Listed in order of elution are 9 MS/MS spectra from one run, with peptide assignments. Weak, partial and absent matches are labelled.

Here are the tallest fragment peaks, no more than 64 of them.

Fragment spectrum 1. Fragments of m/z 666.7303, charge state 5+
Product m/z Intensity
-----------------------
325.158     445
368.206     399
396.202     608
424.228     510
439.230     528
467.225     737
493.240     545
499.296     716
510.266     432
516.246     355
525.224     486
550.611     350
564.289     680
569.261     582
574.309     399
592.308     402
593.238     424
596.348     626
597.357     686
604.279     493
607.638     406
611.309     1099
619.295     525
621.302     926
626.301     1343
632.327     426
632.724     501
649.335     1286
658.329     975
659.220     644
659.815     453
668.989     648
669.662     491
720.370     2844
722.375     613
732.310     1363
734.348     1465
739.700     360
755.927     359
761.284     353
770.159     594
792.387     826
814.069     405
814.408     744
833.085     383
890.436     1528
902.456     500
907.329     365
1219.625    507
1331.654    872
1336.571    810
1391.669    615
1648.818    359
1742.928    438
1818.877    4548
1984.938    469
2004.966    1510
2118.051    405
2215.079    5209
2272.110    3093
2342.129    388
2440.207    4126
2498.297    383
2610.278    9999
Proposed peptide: VGPP[Oxidation]GPAGAP[Oxidation]GPAGPLGEP[Oxidation]GKEGP[Oxidation]PGLRGDP[Oxidation]GSHGR
Reliability: 0.30
Other contenders: VGP[Oxidation]PGPAGAP[Oxidation]GPAGPLGEP[Oxidation]GKEGPP[Oxidation]GLRGDP[Oxidation]GSHGR (prob. 0.05); another sequence or form (prob. 0.65)
Same sequence; the site is what is uncertain.
Peak assignments, assuming the first:
467.225 → internal P[Oxidation]GPAGA
493.240 → internal PP[Oxidation]GPAG
574.309 → b7-H2O+
592.308 → b7+
611.309 → y12++
626.301 → y6+
649.335 → b8+
668.989 → y20+++
720.370 → b9+
814.069 → y25+++
814.408 → y25+++ iso1
833.085 → y26+++
890.436 → b11+
1391.669 → y14+
1648.818 → y16+
1818.877 → y18+
2004.966 → y20+
2118.051 → y21+
2215.079 → y22+
2272.110 → y23+
2440.207 → y25+
2610.278 → y27+

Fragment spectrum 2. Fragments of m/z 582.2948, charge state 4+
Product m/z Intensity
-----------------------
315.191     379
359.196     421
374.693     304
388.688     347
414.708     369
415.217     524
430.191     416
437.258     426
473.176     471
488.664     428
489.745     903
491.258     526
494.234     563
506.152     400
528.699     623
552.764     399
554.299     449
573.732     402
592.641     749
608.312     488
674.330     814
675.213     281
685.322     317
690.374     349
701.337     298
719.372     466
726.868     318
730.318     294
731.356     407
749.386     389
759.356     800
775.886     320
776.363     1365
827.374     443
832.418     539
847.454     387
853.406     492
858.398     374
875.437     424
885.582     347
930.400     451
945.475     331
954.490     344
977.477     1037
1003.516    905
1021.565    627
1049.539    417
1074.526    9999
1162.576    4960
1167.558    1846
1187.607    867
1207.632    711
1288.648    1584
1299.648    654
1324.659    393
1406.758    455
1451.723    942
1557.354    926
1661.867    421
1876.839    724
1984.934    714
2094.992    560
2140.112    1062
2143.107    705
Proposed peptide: GQ[Ammonia-loss]PREPQVYTLPPSREEMTK
Reliability: 0.20
Other contenders: GQPREPQ[Ammonia-loss]VYTLPPSREEMTK (prob. 0.20); another sequence or form (prob. 0.60)
Same sequence; the site is what is uncertain.
Peak assignments, assuming the first:
388.688 → b7++
494.234 → internal Q[Ammonia-loss]PRE
592.641 → y15+++
608.312 → internal PREPQ
730.318 → internal PSREEM
759.356 → b7-NH3+
775.886 → y13++
776.363 → b7+
858.398 → b8-NH3+
875.437 → b8+
977.477 → y8+
1074.526 → y9+
1187.607 → y10+
1288.648 → y11+
1451.723 → y12+
2140.112 → y18-H2O+

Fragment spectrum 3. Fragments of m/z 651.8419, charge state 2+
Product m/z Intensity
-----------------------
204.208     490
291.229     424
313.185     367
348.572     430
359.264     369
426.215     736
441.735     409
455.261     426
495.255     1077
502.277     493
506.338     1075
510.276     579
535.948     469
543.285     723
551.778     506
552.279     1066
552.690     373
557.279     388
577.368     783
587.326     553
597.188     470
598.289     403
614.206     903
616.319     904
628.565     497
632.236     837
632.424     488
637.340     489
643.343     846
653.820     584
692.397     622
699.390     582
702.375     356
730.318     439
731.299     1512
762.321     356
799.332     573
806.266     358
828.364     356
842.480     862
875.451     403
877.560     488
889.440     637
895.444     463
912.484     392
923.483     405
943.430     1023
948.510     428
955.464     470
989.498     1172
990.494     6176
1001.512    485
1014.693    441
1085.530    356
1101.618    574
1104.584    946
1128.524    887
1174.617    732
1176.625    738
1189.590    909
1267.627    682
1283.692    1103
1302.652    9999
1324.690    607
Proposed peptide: AGALN[Ammonia-loss]SNDAFVLK
Reliability: 0.45
Other contenders: AGALNSN[Ammonia-loss]DAFVLK (prob. 0.30); another sequence or form (prob. 0.25)
Same sequence; the site is what is uncertain.
Peak assignments, assuming the first:
313.185 → b4+
359.264 → y3+
506.338 → y4+
543.285 → y10-H2O++
577.368 → y5+
616.319 → y12++
692.397 → y6+
875.451 → y8-H2O+
990.494 → y9+
1174.617 → y11+

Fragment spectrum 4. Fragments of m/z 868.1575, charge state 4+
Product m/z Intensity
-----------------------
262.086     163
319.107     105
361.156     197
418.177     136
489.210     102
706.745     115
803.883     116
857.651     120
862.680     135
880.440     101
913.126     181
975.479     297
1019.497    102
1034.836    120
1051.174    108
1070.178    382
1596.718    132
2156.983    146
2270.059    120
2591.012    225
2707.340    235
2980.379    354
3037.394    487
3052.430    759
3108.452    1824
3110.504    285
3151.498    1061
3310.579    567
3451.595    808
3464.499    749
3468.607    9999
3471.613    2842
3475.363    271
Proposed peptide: no peptide assigned

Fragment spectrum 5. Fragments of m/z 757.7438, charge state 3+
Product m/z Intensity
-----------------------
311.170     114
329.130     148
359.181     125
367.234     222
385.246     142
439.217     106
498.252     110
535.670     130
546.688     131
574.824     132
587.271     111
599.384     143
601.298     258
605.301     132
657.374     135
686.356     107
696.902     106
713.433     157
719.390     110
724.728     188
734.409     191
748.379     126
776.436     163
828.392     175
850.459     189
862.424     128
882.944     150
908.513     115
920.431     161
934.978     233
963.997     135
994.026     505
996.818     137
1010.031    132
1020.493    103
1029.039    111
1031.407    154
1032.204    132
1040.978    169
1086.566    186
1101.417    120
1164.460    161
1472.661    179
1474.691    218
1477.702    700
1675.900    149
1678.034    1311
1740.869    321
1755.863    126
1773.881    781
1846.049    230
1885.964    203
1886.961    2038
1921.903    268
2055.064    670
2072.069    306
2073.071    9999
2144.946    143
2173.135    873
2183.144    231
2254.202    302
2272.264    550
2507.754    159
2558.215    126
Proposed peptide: VVSVLTVVHQDWLNGK[Carbamidomethyl]EYK
Reliability: 0.20
Other contenders: VVSVLTVVHQD[Carbamidomethyl]WLNGKEYK (prob. 0.10); VVSVLTVVH[Carbamidomethyl]QDWLNGKEYK (prob. 0.05); another sequence or form (prob. 0.65)
Same sequence; the site is what is uncertain.
Peak assignments, assuming the first:
367.234 → b4-H2O+
385.246 → b4+
439.217 → y3+
599.384 → b6+
605.301 → y9++
934.978 → y15-H2O++
1086.566 → y18++
1474.691 → y11+
1755.863 → y14-H2O+
1773.881 → y14+
1886.961 → y15+
2055.064 → y17-H2O+
2073.071 → y17+

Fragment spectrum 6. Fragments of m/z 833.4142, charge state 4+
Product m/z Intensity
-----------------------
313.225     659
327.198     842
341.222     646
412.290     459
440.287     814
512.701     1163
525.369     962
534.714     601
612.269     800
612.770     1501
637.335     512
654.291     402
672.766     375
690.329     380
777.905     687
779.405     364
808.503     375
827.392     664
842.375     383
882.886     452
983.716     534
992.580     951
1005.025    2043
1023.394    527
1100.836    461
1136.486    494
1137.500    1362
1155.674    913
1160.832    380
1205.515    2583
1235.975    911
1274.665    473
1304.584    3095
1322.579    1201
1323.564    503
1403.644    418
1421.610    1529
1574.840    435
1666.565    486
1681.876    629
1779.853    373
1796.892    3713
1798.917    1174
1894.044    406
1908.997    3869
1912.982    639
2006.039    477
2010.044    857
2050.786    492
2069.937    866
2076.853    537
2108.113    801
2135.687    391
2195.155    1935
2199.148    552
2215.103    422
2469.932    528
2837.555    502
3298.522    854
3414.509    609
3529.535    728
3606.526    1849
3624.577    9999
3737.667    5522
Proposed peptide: RMPC[Carbamidomethyl]AEDYLSVVLN[Deamidated]QLC[Carbamidomethyl]VLHEKTPVSDR
Reliability: 0.40
Other contenders: RMPC[Carbamidomethyl]AEDYLSVVLNQ[Deamidated]LC[Carbamidomethyl]VLHEKTPVSDR (prob. 0.05); another sequence or form (prob. 0.55)
Same sequence; the site is what is uncertain.
Peak assignments, assuming the first:
612.269 → b10++
637.335 → y16+++
1005.025 → y17++
1023.394 → b8+
1136.486 → b9+
1205.515 → b10-H2O+
1304.584 → b11-H2O+
1322.579 → b11+
1403.644 → b12-H2O+
1681.876 → y14+
1779.853 → y15-NH3+
1796.892 → y15+
2108.113 → y18+
2195.155 → y19+

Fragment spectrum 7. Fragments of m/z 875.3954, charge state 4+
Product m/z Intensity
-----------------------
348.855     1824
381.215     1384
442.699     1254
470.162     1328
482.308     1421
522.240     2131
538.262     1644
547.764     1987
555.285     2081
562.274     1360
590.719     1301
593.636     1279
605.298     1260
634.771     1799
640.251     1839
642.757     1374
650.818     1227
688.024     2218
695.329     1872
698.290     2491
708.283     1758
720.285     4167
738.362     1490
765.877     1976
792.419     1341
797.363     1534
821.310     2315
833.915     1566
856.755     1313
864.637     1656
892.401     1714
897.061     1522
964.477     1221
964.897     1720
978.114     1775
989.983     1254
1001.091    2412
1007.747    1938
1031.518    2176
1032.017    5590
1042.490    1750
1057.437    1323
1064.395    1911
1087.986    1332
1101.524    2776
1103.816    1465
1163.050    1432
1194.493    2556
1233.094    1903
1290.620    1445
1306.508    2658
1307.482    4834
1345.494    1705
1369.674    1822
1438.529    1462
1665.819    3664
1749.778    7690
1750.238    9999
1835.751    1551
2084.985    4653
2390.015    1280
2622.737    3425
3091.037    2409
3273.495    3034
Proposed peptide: SHC[Carbamidomethyl]IAEVENDEMPADLPSLAADFVESKDVC[Carbamidomethyl]K and a sodium ion in place of a proton (+21.982 Da), position not fixed by the fragments
Reliability: 0.40
Other contenders: another sequence or form (prob. 0.60)
Peak assignments:
547.764 → y9-NH3++
593.636 → y16+++
642.757 → b11++
695.329 → y19+++
698.290 → b6+
708.283 → b12++
797.363 → b7+
964.477 → y8+
1042.490 → y19++
1057.437 → b19-NH3++
1194.493 → b22++
1665.819 → y15+
1749.778 → precursor++

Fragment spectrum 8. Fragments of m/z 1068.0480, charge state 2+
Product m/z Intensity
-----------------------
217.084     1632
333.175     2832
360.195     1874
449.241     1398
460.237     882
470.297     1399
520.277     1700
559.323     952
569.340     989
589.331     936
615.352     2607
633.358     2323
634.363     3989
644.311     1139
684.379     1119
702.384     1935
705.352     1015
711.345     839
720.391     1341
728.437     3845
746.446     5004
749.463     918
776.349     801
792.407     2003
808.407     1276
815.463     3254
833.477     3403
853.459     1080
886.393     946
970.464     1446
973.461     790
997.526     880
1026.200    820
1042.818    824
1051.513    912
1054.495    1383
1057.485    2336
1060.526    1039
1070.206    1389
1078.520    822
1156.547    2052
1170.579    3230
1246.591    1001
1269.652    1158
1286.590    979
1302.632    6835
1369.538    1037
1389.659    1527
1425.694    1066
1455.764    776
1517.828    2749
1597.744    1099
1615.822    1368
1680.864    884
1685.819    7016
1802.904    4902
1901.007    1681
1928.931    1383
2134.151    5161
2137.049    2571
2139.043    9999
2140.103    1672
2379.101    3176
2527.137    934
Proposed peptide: YTIAALLSPYSYSTTAVVTN
Reliability: 0.90
PTMs: none | Calculated mass: 2134.0834 Da | Bonds covered: 7 of 19
Peak assignments:
217.084 → y2-NH3+
333.175 → y3+
360.195 → b3-H2O+
449.241 → b4+
520.277 → b5+
615.352 → b6-H2O+
633.358 → b6+
728.437 → b7-H2O+
746.446 → b7+
792.407 → y8+
815.463 → b8-H2O+
833.477 → b8+
1302.632 → y12+
1389.659 → y13+
1615.822 → y15+
1685.819 → b16-H2O+
1802.904 → b17+

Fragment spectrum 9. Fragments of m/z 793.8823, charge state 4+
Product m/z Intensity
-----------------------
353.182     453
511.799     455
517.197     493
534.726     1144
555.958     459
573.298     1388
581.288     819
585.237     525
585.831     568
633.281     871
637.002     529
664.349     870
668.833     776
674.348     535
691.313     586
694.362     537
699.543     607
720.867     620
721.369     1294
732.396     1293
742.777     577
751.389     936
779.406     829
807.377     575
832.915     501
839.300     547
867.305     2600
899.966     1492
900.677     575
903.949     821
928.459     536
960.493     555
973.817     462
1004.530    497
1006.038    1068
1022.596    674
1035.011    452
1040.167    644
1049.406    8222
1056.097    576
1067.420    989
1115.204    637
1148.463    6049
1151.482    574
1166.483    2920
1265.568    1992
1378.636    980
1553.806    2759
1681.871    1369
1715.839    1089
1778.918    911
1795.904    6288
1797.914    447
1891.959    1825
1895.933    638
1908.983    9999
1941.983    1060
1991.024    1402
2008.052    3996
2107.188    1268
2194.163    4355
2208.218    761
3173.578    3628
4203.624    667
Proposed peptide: no peptide assigned

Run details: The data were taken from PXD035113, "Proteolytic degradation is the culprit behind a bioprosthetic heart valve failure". The sample was prepared from Homo sapiens. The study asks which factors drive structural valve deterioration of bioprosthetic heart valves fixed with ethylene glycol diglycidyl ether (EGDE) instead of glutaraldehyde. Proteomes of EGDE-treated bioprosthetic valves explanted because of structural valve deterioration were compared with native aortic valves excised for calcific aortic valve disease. Enzyme: trypsin. Spectra from maXis.